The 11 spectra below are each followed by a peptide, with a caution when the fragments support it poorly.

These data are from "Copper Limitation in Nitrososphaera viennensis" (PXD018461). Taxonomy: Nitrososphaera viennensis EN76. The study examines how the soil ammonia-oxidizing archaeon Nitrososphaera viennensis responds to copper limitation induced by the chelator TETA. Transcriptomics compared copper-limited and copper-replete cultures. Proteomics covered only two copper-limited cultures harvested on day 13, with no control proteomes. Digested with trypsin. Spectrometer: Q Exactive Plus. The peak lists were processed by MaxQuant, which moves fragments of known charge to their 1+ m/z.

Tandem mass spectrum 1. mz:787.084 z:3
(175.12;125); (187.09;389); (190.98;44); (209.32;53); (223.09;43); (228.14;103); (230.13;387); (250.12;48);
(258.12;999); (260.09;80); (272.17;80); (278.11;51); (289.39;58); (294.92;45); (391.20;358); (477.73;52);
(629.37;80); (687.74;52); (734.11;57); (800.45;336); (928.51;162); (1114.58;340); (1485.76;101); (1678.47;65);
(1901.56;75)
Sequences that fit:
* AWINYLIENKWQGNPLMLR [90%]
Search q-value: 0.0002
Source protein: Putative FeS cluster assembly protein sufD (sufD, A0A060HQN8)
Protein positions: 425-443
Neutral mass: 2358.230 Da
Ion assignments: 175.12 -> y(1), 228.14 -> int IN, 230.13 -> a(2), 250.12 -> int NY-CO, 258.12 -> b(2), 278.11 -> int NY, 391.20 -> int INY, 629.37 -> y(5), 800.45 -> y(7), 928.51 -> y(8), 1114.58 -> y(9), 1485.76 -> y(12)

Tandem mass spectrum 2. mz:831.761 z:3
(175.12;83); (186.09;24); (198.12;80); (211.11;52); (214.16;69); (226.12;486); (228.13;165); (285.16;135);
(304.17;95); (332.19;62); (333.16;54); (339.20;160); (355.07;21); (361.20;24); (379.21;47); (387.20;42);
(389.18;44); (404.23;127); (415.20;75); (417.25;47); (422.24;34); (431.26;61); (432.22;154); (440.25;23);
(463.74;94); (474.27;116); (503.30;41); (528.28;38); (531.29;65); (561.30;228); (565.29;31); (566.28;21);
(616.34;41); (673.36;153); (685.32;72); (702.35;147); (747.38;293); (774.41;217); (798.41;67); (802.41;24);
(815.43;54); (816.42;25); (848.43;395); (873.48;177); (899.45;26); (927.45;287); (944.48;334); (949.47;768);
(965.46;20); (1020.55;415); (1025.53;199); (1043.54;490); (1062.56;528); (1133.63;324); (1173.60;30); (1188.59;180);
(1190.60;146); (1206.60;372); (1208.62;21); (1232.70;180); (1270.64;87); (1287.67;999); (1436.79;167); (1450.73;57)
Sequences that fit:
* QIHWHIEVYPQLTTWSGLER [99%]
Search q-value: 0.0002
Source protein: Putative UDP-glucose-hexose-1-phosphate uridylyltransferase (galT, A0A060HP03)
Protein positions: 295-314
Neutral mass: 2492.261 Da
Ion assignments: 175.12 -> y(1), 198.12 -> int PQ-CO, 214.16 -> a(2), 226.12 -> int PQ, 304.17 -> y(2), 339.20 -> int PQL, 361.20 -> b(3)-H2O, 379.21 -> b(3), 389.18 -> int YPQ, 417.25 -> y(3), 440.25 -> int PQLT, 463.74 -> b(7)-H2O++, 474.27 -> y(4), 561.30 -> y(5), 565.29 -> b(4), 685.32 -> b(5)-NH3, 702.35 -> b(5), 747.38 -> y(6), 798.41 -> b(6)-NH3, 815.43 -> b(6), 848.43 -> y(7), 927.45 -> b(7)-NH3, 944.48 -> b(7), 949.47 -> y(8), 1025.53 -> b(8)-H2O, 1043.54 -> b(8), 1062.56 -> y(9), 1173.60 -> y(10)-NH3, 1188.59 -> b(9)-H2O, 1206.60 -> b(9), 1270.64 -> y(11)-NH3, 1287.67 -> y(11), 1450.73 -> y(12)

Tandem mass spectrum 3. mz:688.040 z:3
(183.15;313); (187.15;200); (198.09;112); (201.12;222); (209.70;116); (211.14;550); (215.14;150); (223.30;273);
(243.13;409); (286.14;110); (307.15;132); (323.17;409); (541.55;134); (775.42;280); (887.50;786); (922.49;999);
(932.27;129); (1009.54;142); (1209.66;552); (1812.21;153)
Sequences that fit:
* DIKVGDLANTIFGTEIEVK [60%]
Neutral mass: 2061.098 Da
Ion assignments: 201.12 -> a(2), 286.14 -> int GDL, 775.42 -> y(7), 922.49 -> y(8), 1009.54 -> b(10)-H2O

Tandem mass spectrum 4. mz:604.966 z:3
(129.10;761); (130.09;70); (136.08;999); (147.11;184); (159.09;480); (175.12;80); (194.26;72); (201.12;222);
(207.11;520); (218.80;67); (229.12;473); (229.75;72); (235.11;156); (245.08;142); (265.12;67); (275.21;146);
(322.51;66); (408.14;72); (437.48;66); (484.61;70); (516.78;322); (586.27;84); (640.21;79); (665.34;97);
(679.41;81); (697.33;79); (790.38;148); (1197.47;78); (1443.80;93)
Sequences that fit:
* LDEYVTM[+15.9949]HEAFSVKK [90%]
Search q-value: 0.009
Source protein: Uncharacterized protein (NVIE_027300, A0A060HVE3)
Protein positions: 66-80
Neutral mass: 1811.876 Da
Ion assignments: 129.10 -> y(1)-H2O, 130.09 -> y(1)-NH3, 136.08 -> Y immonium, 147.11 -> y(1), 201.12 -> a(2), 229.12 -> b(2), 275.21 -> y(2), 679.41 -> y(6)

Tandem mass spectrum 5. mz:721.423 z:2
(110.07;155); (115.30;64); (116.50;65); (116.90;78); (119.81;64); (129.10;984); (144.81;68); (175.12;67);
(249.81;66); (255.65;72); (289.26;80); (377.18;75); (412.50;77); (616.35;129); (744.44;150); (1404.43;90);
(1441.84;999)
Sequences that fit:
* KVLDELKGEIAAR [90%]
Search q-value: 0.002
Source protein: ABC uptake transporter, ATP-binding protein (NVIE_025900, A0A060HTU7)
Protein positions: 248-260
Neutral mass: 1440.831 Da
Ion assignments: 175.12 -> y(1), 616.35 -> y(6), 744.44 -> y(7), 1441.84 -> prec

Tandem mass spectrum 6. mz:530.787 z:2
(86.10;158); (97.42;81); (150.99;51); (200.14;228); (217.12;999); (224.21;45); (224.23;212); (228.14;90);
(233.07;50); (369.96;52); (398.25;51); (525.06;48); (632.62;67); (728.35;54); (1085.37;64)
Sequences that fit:
* NLLGIFGEPT [90%]
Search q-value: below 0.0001
Source protein: Shikimate dehydrogenase (NADP(+)) (aroE, A0A060HDI1)
Protein positions: 275-284
Neutral mass: 1059.559 Da
Ion assignments: 86.10 -> L/I immonium, 200.14 -> a(2), 217.12 -> y(2), 228.14 -> b(2), 398.25 -> b(4)

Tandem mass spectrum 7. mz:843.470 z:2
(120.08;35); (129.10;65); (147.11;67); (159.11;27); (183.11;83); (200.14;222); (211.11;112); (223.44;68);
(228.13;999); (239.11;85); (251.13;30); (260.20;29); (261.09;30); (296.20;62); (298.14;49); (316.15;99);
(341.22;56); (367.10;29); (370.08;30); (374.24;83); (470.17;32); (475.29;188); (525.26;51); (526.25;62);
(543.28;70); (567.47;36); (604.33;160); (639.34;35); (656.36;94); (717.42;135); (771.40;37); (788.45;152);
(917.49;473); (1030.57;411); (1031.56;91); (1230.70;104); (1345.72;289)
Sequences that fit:
* LNIDSLIEAIETNIK [99%]
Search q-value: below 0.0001
Source protein: protein-synthesizing GTPase (eif2g, A0A060HNT1)
Protein positions: 198-212
Neutral mass: 1684.925 Da
Ion assignments: 129.10 -> y(1)-H2O, 147.11 -> y(1), 200.14 -> a(2), 211.11 -> b(2)-NH3, 228.13 -> b(2), 260.20 -> y(2), 298.14 -> int IDS-H2O, 316.15 -> int IDS, 341.22 -> b(3), 374.24 -> y(3), 475.29 -> y(4), 525.26 -> b(5)-H2O, 526.25 -> b(5)-NH3, 543.28 -> b(5), 604.33 -> y(5), 639.34 -> b(6)-NH3, 656.36 -> b(6), 717.42 -> y(6), 788.45 -> y(7), 917.49 -> y(8), 1030.57 -> y(9), 1230.70 -> y(11), 1345.72 -> y(12)

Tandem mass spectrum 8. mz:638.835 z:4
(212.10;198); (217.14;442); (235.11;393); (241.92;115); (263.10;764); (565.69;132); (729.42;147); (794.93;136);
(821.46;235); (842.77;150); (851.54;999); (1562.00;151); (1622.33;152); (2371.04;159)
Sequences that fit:
* FDMIVTVSAHTLEELHNVVIER [60%]
Neutral mass: 2551.311 Da
Ion assignments: 235.11 -> a(2), 263.10 -> b(2), 729.42 -> y(6), 794.93 -> y(13)++

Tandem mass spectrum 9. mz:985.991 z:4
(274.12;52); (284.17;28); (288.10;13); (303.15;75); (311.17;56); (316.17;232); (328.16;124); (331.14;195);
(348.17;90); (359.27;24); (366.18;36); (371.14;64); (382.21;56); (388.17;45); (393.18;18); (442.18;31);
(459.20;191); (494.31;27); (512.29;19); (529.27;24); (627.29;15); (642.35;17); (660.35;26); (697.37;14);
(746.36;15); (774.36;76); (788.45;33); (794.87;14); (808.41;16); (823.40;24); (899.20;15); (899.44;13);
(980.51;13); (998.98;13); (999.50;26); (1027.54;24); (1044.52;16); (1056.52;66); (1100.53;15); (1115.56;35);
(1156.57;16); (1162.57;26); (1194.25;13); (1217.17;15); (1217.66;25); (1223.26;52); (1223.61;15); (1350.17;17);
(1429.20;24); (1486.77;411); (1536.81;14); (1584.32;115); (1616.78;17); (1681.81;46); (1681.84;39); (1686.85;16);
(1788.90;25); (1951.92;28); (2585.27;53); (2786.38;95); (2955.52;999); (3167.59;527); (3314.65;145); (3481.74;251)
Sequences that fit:
* AMGAQPAFPVNASLNEIAAHYTAEPGDQTTVKEGDVLK [90%]
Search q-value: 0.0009
Source protein: Methionine aminopeptidase (map, A0A060HI78)
Protein positions: 43-80
Neutral mass: 3939.935 Da
Ion assignments: 303.15 -> a(4), 311.17 -> int PVN, 316.17 -> int PAF, 331.14 -> b(4), 359.27 -> y(3), 382.21 -> int PVNA, 388.17 -> int MGAQ, 442.18 -> b(5)-NH3, 459.20 -> b(5), 512.29 -> int PAFPV, 627.29 -> b(7), 642.35 -> y(6)-H2O, 660.35 -> y(6), 774.36 -> b(8), 788.45 -> y(7), 808.41 -> y(15)++, 1044.52 -> y(19)++, 1056.52 -> y(30)+++, 1115.56 -> y(21)++, 1156.57 -> b(34)+++, 1217.66 -> y(11), 1350.17 -> y(25)++, 1429.20 -> y(27)++, 1486.77 -> y(14), 1584.32 -> y(30)++, 1686.85 -> y(16), 2786.38 -> y(26), 3167.59 -> y(30), 3314.65 -> y(31)

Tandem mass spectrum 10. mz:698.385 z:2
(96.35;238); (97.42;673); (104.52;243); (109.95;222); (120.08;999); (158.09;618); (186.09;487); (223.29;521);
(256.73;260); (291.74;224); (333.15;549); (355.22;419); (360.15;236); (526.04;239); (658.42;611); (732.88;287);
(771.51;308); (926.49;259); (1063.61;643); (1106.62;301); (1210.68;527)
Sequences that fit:
* NAFYEILSILGR [90%]
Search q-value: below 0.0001
Source protein: DNA polymerase (dpo, A0A060HR17)
Protein positions: 723-734
Neutral mass: 1394.755 Da
Ion assignments: 120.08 -> F immonium, 158.09 -> a(2), 186.09 -> b(2), 333.15 -> b(3), 658.42 -> y(6), 771.51 -> y(7), 1063.61 -> y(9), 1210.68 -> y(10)

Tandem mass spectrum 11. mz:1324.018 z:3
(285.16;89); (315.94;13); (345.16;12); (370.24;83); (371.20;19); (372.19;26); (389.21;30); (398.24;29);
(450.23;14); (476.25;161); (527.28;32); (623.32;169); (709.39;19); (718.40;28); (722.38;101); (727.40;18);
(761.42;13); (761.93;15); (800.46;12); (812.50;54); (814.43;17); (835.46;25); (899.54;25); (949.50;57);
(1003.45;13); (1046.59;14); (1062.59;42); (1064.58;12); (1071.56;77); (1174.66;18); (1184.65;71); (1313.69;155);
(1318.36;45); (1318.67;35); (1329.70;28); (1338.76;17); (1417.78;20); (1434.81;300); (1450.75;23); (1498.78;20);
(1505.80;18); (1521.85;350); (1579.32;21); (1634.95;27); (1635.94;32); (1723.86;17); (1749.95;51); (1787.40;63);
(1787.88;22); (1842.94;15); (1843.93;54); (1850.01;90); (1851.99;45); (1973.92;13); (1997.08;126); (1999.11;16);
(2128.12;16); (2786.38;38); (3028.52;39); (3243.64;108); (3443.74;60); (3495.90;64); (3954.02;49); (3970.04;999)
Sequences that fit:
* GVAGIESLSKELEGQC[+57.0215]ALMFTNISPFKLNLVFSQNK [99%]
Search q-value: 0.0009
Source protein: Large ribosomal subunit protein uL10 (rpl10p, A0A060HH77)
Protein positions: 77-112
Neutral mass: 3969.032 Da
Ion assignments: 285.16 -> b(4), 345.16 -> int C[+57.0215]AL, 370.24 -> a(5), 372.19 -> y(3)-NH3, 389.21 -> y(3), 398.24 -> b(5), 476.25 -> y(4), 527.28 -> b(6), 623.32 -> y(5), 709.39 -> b(8)-H2O, 722.38 -> y(6), 727.40 -> b(8), 761.42 -> y(13)++, 814.43 -> b(9), 835.46 -> y(7), 949.50 -> y(8), 1062.59 -> y(9), 1064.58 -> y(18)++, 1071.56 -> b(11), 1184.65 -> b(12), 1313.69 -> b(13), 1318.36 -> prec-NH3+++, 1417.78 -> y(12)-NH3, 1434.81 -> y(12), 1498.78 -> b(15), 1521.85 -> y(13), 1634.95 -> y(14), 1842.94 -> b(18), 1850.01 -> y(16), 1997.08 -> y(17), 2128.12 -> y(18), 2786.38 -> y(24), 3028.52 -> y(26), 3243.64 -> y(28), 3443.74 -> y(30), 3970.04 -> prec